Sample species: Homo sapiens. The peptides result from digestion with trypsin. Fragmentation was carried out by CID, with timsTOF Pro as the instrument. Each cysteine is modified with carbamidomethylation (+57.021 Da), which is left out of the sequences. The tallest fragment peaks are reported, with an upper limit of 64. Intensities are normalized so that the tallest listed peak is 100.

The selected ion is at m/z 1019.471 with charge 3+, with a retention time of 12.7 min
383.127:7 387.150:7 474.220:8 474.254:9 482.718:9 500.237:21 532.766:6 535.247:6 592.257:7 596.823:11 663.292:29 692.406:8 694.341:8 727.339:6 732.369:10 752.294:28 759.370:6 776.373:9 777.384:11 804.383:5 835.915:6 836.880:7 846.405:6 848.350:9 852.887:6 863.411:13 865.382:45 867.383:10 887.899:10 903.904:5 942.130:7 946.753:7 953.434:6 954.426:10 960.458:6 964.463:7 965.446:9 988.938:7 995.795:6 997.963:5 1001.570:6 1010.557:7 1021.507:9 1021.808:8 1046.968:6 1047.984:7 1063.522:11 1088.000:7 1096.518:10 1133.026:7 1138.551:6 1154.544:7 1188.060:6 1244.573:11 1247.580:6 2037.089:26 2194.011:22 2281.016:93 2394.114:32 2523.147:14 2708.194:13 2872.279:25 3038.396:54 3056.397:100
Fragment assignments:
752.294 → y6+
865.382 → y7+
964.463 → y8+
1063.522 → y9+
727.339 → y13++
2708.194 → y24+
663.292 → b6+
776.373 → b7+
863.411 → b8+
953.434 → b17++
848.350 → y7-NH3+
474.220 → y8-NH3++
1088.000 → y19-H2O++
1188.060 → y21-H2O++
836.880 → b15-NH3++
777.384 → b7+ iso1
Candidates:
1) ALYDAELSQMQ[+0.9840]THISDTSVVLSM[+15.9949]DNNR picked at isotope +1	tentative
2) ALYDAELSQ[+0.9840]MQTHISDTSVVLSM[+15.9949]DNNR picked at isotope +1	doubtful
3) ALYDAELSQ[+0.9840]MQ[+0.9840]THISDTSVVLSM[+15.9949]DNNR	doubtful